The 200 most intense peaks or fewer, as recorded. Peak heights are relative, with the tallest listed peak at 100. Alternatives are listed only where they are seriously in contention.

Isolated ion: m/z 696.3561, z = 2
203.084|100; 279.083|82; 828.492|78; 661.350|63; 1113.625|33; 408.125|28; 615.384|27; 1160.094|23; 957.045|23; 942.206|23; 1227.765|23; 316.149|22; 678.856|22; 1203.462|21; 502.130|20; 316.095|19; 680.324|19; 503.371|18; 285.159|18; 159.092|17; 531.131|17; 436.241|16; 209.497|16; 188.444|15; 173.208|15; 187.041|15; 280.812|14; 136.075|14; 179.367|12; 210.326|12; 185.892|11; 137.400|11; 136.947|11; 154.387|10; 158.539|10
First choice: M[Oxidation]MEGVNVLANAVK
Confidence: tentative, 45%
Alternatives: MM[Oxidation]EGVNVLANAVK, tentative, 45%
Same sequence; the site is what is uncertain.
Protein match: Chaperonin GroEL (groEL, A0A2K8U353) | Taxon: Candidatus Thiodictyon
Fragment ions under the best match: 615.384 y6; 828.492 y8; 1113.625 y11; 279.083 b2; 408.125 b3

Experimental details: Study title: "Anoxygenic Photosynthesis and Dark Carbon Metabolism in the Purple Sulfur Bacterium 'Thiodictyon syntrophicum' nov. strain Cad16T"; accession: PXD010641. This sample is of Candidatus Thiodictyon syntrophicum str. Cad16 origin. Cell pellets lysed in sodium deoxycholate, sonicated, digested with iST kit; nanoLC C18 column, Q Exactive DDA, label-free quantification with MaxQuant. The sample: strain: Cad16T; genome: GCA_002813775.1; material: cells from in situ dialysis bag culture; medium: autotrophic Pfennig's medium II; setting: Lake Cadagno chemocline, in situ. The peptides result from digestion with trypsin. Mass spectrometer Q Exactive, fragmentation HCD.